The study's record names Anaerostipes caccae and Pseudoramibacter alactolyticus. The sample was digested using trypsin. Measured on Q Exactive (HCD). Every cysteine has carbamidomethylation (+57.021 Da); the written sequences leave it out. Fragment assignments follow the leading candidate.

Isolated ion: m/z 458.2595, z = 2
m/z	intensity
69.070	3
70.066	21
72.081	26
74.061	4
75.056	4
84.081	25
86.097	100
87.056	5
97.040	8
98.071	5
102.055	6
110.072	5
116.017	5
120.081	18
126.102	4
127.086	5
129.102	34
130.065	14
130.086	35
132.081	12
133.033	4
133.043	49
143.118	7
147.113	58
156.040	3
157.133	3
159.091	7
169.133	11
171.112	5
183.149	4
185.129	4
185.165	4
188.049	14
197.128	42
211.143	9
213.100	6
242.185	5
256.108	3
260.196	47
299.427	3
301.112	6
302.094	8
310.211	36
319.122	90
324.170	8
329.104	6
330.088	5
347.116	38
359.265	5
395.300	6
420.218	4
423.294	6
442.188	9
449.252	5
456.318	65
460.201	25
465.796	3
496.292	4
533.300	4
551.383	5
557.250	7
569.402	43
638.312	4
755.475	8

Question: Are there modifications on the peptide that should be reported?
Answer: No, there is none to report.

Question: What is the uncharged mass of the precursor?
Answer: Neutral mass: 914.504 Da; formula: (m/z − 1.00728) × 2.

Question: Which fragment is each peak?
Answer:
  86.097 immonium L/I
  319.122 a2
  456.318 y4
  147.113 y1
  133.043 a1
  260.196 y2
  569.402 y5
  197.128 int. PV
  347.116 b2
  310.211 int. LPV
  130.086 y1-NH3
  129.102 y1-H2O
  72.081 immonium V
  460.201 b3
  84.081 immonium K-NH3
  70.066 immonium P
  169.133 int. PV-CO
  211.143 int. LP
  442.188 b3-H2O
  755.475 y6
  159.091 immonium W
  557.250 b4
  423.294 int. LPVI
  329.104 b2-H2O
  449.252 prec-H2O²⁺
  242.185 y2-H2O
  359.265 y3
  183.149 int. LP-CO
  638.312 b5-H2O
  496.292 int. WLPV

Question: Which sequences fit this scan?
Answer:
1. CWLPVIK, 99%

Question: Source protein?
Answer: 2,3-bisphosphoglycerate-dependent phosphoglycerate mutase (gpmA, E6MHG1, Pseudoramibacter alactolyticus), residues 76 to 82.

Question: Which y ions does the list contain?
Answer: y1, y2, y3, y4, y5 and y6.

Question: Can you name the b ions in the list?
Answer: b2, b3 and b4.

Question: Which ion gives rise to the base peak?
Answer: mz=86.097; ion=immonium L/I; description=the immonium ion of leucine or isoleucine